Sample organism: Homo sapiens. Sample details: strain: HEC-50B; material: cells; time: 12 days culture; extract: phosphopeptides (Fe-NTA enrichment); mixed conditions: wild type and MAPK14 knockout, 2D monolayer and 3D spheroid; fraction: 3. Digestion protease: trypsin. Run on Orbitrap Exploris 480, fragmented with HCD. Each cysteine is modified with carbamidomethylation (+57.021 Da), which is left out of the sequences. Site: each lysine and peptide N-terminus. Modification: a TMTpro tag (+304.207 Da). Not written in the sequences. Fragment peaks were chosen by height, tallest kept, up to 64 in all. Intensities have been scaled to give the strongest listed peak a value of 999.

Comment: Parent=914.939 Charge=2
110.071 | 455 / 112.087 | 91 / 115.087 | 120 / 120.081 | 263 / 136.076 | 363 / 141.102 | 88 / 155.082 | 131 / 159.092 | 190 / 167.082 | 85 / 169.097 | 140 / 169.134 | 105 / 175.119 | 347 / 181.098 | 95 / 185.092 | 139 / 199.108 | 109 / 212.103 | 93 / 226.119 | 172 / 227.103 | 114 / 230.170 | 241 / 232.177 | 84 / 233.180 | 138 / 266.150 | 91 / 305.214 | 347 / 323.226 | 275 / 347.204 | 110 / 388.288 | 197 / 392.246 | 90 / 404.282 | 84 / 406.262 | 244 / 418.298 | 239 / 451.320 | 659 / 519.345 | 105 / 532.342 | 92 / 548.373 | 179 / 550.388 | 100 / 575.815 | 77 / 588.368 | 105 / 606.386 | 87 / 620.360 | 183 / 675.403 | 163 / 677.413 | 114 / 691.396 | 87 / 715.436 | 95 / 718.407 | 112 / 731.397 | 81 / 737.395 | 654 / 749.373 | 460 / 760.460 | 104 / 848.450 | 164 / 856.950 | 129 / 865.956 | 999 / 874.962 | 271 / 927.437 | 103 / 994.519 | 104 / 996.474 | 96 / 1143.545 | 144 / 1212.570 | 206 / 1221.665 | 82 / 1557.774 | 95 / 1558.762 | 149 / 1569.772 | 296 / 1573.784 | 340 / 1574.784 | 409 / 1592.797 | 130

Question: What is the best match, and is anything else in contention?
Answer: {"TLS(ph)FGSDLNYATR": "good"}

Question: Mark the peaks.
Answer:
y1+	175.12
y3+	347.20
y6+	737.40
y9+	996.47
y10+	1143.55
b1+	406.26
b2+	519.35
y11-H3PO4+	1212.57
b3-H3PO4+	588.37
b7-H3PO4+	994.52
parent-H3PO4++	865.96
imm. R-NH3	112.09
imm. F	120.08
imm. Y	136.08
cleaved tag	305.21